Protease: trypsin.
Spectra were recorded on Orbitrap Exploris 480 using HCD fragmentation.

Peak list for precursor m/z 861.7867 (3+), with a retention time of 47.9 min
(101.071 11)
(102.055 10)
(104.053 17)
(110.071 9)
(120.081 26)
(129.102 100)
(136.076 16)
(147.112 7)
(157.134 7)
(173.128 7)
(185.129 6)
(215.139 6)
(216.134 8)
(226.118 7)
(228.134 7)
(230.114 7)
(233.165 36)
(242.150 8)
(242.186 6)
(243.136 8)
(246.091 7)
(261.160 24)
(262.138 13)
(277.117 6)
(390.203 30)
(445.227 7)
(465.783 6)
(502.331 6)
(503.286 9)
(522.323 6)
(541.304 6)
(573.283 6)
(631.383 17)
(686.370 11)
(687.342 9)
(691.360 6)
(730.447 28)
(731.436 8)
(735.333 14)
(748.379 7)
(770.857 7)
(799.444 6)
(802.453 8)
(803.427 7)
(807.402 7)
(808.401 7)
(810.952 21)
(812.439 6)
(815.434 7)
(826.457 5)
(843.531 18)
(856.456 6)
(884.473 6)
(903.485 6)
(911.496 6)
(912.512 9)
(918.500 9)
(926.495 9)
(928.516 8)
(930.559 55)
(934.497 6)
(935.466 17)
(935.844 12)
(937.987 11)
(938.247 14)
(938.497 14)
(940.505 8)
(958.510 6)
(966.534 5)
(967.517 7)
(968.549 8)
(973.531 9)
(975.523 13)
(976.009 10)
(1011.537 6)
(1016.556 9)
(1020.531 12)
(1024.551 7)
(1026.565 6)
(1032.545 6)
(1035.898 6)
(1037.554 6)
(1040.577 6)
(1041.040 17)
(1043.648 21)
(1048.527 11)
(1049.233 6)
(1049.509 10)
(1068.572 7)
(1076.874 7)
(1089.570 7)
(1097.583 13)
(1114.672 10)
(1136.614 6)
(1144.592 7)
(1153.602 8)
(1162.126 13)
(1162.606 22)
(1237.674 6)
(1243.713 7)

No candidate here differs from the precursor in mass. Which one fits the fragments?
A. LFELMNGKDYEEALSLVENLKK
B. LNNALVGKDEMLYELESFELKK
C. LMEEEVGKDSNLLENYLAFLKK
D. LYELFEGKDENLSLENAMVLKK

A
The b and y ion matches total 22 for A, 2 for B, 1 for C and 2 for D.

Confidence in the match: 99%
Peak labels: immonium E 102.055; immonium M 104.053; immonium F 120.081; y1-H2O 129.102; immonium Y 136.076; y1 147.112; a2 233.165; b2 261.160; b3 390.203; y8++ 465.783; y4 502.331; b4 503.286; y9++ 522.323; y5 631.383; y6 730.447; b12++ 735.333; b6 748.379; b13++ 770.857; y7 843.531; y16++ 918.500; y8 930.559; y17++ 975.523; y18++ 1041.040; y9 1043.648; b9 1048.527; y19++ 1097.583; y10 1114.672; y20-NH3++ 1153.602; y11 1243.713